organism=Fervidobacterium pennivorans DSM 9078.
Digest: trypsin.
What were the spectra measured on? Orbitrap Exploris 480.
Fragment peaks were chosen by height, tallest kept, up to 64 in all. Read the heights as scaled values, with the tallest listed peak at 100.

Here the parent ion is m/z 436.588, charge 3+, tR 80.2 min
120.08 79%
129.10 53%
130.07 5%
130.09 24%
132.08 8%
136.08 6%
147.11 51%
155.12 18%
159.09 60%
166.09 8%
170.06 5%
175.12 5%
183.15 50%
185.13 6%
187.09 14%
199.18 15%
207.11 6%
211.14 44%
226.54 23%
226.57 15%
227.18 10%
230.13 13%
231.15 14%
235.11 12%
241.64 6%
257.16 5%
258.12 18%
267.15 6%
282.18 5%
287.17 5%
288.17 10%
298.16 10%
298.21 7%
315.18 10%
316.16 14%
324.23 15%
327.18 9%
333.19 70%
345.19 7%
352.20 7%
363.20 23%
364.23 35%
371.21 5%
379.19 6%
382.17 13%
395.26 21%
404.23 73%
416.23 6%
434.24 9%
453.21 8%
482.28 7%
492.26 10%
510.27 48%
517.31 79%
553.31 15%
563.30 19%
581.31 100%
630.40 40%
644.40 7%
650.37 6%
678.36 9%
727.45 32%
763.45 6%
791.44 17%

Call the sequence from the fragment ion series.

The precursor is at m/z 436.588, its charge is 3+, and its neutral mass is 1306.742 Da.

Stepping through the y ions from the C-terminus, beginning from water plus a proton (19.018):
y1 147.11: +128.09 = K
y2 333.19: +186.08 = W
y3 404.23: +71.04 = A
y4 517.31: +113.08 = L/I
y5 630.40: +113.09 = L/I
y6 727.45: +97.05 = P
From the last y ion up to MH+: 580.30 = residues left unassigned

b ions: N-terminus first, starting mass one proton (1.007):
b? 363.20: +362.19 = residues left unassigned
b? 510.27: +147.07 = F
b? 581.31: +71.04 = A
b? 678.36: +97.05 = P
b? 791.44: +113.08 = L/I

These singly charged ions give only part of the sequence: [362.19 Da]FAPLLAWK. Read L as L or I.

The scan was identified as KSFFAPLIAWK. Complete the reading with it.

- KSF: calculated 362.195, observed 362.19
The whole peptide comes to 1306.744 Da, against 1306.742 measured.

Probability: 99%
Annotation:
* 147.11 = y1
* 333.19 = y2
* 404.23 = y3
* 517.31 = y4
* 630.40 = y5
* 727.45 = y6
* 364.23 = y6++
* 363.20 = b3
* 510.27 = b4
* 581.31 = b5
* 678.36 = b6
* 791.44 = b7
* 129.10 = y1-H2O
* 130.09 = y1-NH3
* 315.18 = y2-H2O
* 316.16 = y2-NH3
* 345.19 = b3-H2O
* 492.26 = b4-H2O
* 563.30 = b5-H2O
* 482.28 = a4
* 553.31 = a5
* 763.45 = a7
* 183.15 = int PL-CO
* 185.13 = int IA
* 199.18 = int LI-CO
* 207.11 = int SF-CO
* 211.14 = int PL
* 227.18 = int LI
* 230.13 = int AW-CO
* 235.11 = int SF
* 258.12 = int AW
* 282.18 = int APL
* 298.21 = int LIA
* 324.23 = int PLI
* 371.21 = int IAW
* 382.17 = int SFF
* 395.26 = int APLI
* 453.21 = int SFFA
* 120.08 = immonium F
* 159.09 = immonium W